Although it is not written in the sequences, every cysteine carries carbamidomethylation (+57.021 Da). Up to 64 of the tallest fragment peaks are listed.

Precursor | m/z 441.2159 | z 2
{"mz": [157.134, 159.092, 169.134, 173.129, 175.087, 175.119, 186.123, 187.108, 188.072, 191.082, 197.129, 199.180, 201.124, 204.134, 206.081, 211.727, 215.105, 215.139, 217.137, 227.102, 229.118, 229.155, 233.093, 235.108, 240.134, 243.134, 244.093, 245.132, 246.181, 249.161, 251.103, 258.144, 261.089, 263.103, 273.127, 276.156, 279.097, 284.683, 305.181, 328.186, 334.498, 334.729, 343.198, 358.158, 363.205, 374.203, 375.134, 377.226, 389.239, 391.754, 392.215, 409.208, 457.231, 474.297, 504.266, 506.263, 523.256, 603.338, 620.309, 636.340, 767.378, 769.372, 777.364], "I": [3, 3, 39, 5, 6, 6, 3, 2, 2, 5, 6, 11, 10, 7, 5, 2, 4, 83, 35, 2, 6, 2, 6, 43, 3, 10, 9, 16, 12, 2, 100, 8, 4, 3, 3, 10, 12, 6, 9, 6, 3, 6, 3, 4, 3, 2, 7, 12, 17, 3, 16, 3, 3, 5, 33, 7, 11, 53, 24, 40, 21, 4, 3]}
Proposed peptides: {"DYVDLEK": 0.90}
Modifications: none; Monoisotopic mass: 880.4178 Da; Matched intensity: 32%; Backbone bonds with an ion: 4 of 6; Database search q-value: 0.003; Protein match: DNA ligase (ligA, O66880); Protein positions: 698-704; Neutral mass: 880.417 Da; Residues the ladder does not order: D1-Y2, E6-K7
Peak annotations:
- 251.103: a(2)
- 258.144: y(2)-H2O
- 261.089: b(2)-H2O
- 276.156: y(2)
- 279.097: b(2)
- 328.186: VDL internal
- 358.158: DLE internal
- 389.239: y(3)
- 457.231: VDLE internal
- 504.266: y(4)
- 603.338: y(5)

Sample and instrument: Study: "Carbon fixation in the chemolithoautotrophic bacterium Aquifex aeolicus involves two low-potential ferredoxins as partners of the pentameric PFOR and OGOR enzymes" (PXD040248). The origin of the sample is Aquifex aeolicus. Experimental condition: strain: VF5; material: cells; medium: SME mineral medium with thiosulfate under H2/CO2; time: late exponential phase; extract: total protein extract (5% SDS), S-Trap digestion. Proteins were subjected to digestion with trypsin. The mass spectrometer used was Q Exactive, with HCD as the fragmentation method.